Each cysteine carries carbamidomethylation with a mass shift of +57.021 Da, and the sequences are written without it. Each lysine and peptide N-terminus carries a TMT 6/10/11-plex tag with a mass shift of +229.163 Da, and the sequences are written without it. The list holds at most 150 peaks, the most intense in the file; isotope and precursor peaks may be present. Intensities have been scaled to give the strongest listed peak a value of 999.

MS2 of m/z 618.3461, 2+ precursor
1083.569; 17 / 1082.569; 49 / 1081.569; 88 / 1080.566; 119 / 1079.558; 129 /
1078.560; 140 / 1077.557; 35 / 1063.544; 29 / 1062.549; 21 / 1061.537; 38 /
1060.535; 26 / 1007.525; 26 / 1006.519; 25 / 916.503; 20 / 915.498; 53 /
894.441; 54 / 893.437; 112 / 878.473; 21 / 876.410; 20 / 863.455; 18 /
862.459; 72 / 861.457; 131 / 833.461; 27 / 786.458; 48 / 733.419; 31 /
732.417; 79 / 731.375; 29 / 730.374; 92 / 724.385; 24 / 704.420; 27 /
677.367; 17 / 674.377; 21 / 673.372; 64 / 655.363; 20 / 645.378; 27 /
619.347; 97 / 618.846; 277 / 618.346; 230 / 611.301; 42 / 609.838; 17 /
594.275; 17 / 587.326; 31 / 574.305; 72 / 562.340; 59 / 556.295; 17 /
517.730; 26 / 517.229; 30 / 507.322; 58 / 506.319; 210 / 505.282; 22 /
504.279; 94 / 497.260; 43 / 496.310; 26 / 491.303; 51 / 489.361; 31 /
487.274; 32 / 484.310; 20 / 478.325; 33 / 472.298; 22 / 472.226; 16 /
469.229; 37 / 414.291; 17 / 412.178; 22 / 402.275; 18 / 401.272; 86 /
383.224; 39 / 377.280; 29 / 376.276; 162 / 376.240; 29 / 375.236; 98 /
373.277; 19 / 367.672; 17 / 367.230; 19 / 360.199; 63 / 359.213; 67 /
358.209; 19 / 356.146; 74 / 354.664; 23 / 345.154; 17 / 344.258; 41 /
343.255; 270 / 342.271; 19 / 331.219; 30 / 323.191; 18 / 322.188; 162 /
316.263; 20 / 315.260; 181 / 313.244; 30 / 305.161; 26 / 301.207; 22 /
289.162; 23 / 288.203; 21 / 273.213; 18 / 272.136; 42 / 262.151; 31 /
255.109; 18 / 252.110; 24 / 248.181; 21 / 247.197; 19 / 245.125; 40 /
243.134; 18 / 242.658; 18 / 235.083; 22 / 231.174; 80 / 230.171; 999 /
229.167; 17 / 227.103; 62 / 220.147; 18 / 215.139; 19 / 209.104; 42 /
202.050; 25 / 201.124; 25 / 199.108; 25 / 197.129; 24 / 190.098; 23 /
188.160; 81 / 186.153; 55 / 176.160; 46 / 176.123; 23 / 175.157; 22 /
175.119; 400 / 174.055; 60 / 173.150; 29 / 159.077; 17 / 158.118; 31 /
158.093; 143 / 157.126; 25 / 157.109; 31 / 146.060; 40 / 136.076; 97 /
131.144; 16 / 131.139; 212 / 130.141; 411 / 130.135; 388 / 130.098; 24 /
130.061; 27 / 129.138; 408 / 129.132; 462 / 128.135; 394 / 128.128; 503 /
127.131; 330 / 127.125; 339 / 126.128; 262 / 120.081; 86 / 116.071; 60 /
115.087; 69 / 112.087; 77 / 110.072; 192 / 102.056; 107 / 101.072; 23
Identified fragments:
mz,ion
175.119,y1
262.151,y2
375.236,y3
504.279,y4
730.374,y6
893.437,y7
343.255,b1
506.319,b2
732.417,b4
861.457,b5
157.109,y1-H2O
158.093,y1-NH3
245.125,y2-NH3
358.209,y3-NH3
876.410,y7-NH3
315.260,a1
478.325,a2
704.420,a4
833.461,a5
609.838,precursor-NH3^2+
618.346,precursor^2+
356.146,internal PEE
469.229,internal PEEL
102.056,immonium E
112.087,immonium R-NH3
136.076,immonium Y
230.171,cleaved tag
126.128,tag reporter
127.125,tag reporter
127.131,tag reporter
128.128,tag reporter
128.135,tag reporter
129.132,tag reporter
129.138,tag reporter
130.135,tag reporter
130.141,tag reporter
131.139,tag reporter
131.144,tag reporter
176.123,y1 iso1
231.174,cleaved tag iso1
316.263,a1 iso1
344.258,b1 iso1
376.240,y3 iso1
505.282,y4 iso1
507.322,b2 iso1
618.846,precursor^2+ iso1
619.347,precursor^2+ iso2
731.375,y6 iso1
733.419,b4 iso1
862.459,b5 iso1
863.455,b5 iso2
894.441,y7 iso1
Shortlist:
1) IYPEELSR: 0.99
PTMs: only the fixed ones; Chemical formula: C53[13C]4H91N12[15N]O17; Theoretical neutral mass: 1234.6760 Da; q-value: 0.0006; From protein: Podocan (Podn, Q7TQ62); Protein positions: 112-119; Protein's organism: Mus musculus; Precursor neutral mass: 1234.678 Da; Order not shown by the fragments: P3-E4

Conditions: Sampled organism(s): Mus musculus. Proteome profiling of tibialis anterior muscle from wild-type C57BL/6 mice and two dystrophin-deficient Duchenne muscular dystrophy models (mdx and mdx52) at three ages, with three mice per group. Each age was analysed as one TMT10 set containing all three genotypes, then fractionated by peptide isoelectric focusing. Conditions of this sample: strain: C57BL/6 background; material: tibialis anterior muscle; health: mixed: healthy and Duchenne muscular dystrophy models; time: 16 weeks of age; multiplexed genotypes: wild type, mdx, mdx52 (3 mice each); fraction: IEF fraction 46. The proteins had been digested by trypsin. Spectra were acquired by HCD fragmentation; the instrument was Q Exactive.